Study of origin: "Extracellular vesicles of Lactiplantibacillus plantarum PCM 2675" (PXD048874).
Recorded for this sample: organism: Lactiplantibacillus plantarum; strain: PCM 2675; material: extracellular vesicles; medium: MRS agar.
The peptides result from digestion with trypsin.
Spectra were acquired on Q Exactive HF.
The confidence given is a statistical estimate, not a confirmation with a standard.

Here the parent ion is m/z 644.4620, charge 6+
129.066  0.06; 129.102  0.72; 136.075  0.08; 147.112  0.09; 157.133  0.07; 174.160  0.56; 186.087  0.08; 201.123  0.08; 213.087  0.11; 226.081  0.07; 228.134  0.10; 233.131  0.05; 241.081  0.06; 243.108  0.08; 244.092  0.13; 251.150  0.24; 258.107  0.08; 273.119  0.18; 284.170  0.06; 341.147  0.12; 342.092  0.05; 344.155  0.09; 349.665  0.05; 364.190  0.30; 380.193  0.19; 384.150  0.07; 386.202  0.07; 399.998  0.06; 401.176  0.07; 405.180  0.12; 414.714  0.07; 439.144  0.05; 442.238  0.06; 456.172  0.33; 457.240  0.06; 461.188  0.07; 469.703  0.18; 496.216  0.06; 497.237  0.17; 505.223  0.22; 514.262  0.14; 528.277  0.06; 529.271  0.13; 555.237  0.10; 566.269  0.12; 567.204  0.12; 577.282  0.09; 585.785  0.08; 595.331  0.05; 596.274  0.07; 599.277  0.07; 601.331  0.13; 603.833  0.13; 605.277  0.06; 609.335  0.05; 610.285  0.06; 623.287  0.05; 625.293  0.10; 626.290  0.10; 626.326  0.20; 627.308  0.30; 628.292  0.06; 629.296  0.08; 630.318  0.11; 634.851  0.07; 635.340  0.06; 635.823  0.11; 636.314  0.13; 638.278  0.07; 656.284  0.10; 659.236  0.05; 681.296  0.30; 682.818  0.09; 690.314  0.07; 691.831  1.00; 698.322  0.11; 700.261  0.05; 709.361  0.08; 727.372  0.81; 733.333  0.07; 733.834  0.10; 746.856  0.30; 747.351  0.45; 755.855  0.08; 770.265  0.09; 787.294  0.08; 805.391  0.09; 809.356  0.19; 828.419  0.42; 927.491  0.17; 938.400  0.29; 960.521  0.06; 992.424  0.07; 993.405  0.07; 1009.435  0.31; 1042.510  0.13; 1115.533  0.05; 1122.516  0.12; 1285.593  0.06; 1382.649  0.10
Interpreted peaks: 147.112 (y1); 284.170 (y2); 442.238 (y4); 529.271 (y5); 630.318 (y6); 727.372 (y7); 364.190 (y7++); 828.419 (y8); 414.714 (y8++); 927.491 (y9); 1042.510 (y10); 585.785 (y11++); 1285.593 (y12); 1382.649 (y13); 691.831 (y13++); 755.855 (y14++); 805.391 (y15++); 251.150 (b2); 380.193 (b3); 566.269 (b4); 681.296 (b5); 341.147 (b5++); 809.356 (b6); 405.180 (b6++); 938.400 (b7); 469.703 (b7++); 1009.435 (b8); 505.223 (b8++); 1122.516 (b9); 605.277 (b10++); 733.333 (b13++); 129.102 (y1-H2O); 709.361 (y7-H2O); 577.282 (y11-NH3++); 682.818 (y13-H2O++); 746.856 (y14-H2O++); 747.351 (y14-NH3++); 461.188 (b7-NH3++); 496.216 (b8-H2O++); 596.274 (b10-H2O++); 186.087 (int(GQ)); 201.123 (int(LS)); 213.087 (int(PD)); 228.134 (int(QV)); 243.108 (int(NQ)); 244.092 (int(DQ)); 258.107 (int(QE)); 273.119 (int(SGQ)); 344.155 (int(SGQA)); 386.202 (int(LSGQ)); 456.172 (int(PDQD)); 555.237 (int(PDQDV)); 656.284 (int(PDQDVT)); 733.834 (b13++ M+1)
Candidates, best first:
- LHEWDQEALSGQASGGNDNNQVQPDQDVTPTSGTHK via the M+1 peak, 90%
PTMs: none
Formula: C159H242N50O63
Share of listed intensity explained: 69%
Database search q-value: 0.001
Residues whose order the peaks leave open: L1-H2, G11-A13, S14-Q21, G33-T34